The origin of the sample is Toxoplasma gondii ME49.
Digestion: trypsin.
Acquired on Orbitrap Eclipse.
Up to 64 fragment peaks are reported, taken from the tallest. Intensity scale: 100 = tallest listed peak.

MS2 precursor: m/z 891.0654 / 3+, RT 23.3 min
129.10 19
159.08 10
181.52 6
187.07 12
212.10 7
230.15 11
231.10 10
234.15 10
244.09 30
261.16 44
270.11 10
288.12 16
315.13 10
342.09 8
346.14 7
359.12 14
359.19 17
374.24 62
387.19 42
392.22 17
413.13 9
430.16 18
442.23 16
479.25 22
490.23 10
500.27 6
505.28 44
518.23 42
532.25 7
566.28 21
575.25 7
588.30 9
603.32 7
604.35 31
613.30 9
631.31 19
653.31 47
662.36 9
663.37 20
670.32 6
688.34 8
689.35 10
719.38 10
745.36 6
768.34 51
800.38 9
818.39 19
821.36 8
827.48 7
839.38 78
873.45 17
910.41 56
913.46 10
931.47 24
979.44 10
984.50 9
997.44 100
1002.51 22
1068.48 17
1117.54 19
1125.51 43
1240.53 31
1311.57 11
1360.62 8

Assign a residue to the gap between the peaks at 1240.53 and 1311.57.
It works out to 71.04, which fits alanine (A) (residue mass 71.04).

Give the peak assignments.
* 234.15 = y2 +SK
* 392.22 = y4 +GT
* 479.25 = y5 +S
* 566.28 = y6 +S
* 653.31 = y7 +S
* 768.34 = y8 +D
* 839.38 = y9 +A
* 910.41 = y10 +A
* 997.44 = y11 +S
* 1068.48 = y12 +A
* 1125.51 = y13 +G
* 1240.53 = y14 +D
* 1311.57 = y15 +A
* 230.15 = b2 +TK
* 588.30 = b5 +TEQ
* 689.35 = b6 +T
* 818.39 = b7 +E
* 931.47 = b8 +L
* 1002.51 = b9 +A
* 1117.54 = b10 +D
* 1360.62 = b12 +QD
* 129.10 = y1-H2O
* 821.36 = y9-H2O
* 979.44 = y11-H2O
* 442.23 = b4-H2O
* 800.38 = b7-H2O
* 913.46 = b8-H2O
* 984.50 = b9-H2O
* 159.08 = AS internal
* 187.07 = AD internal
* 231.10 = TE internal
* 244.09 = DQ internal
* 315.13 = ADQ internal
* 359.12 = DQD internal
* 359.19 = KTE internal
* 430.16 = ADQD internal

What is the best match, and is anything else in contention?
TKTEQTELADQDADGASAADSSSGTSK (99%)